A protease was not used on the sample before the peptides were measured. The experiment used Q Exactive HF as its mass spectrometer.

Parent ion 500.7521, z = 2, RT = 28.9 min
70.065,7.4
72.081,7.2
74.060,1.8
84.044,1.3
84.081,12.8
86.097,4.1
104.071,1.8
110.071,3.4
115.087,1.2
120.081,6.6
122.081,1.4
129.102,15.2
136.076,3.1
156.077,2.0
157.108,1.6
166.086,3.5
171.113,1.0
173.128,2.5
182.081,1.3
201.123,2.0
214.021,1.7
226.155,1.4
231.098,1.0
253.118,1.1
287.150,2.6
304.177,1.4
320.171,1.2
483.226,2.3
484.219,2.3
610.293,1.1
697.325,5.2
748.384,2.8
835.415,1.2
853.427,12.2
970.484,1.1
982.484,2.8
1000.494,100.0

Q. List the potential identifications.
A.
1. FRSGGSRSF - 99%

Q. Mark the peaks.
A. 120.081 imm. F, 166.086 y1, 253.118 y2, 287.150 b2-NH3, 304.177 b2, 610.293 y6, 697.325 y7, 748.384 b7, 835.415 b8, 853.427 y8, 1000.494 precursor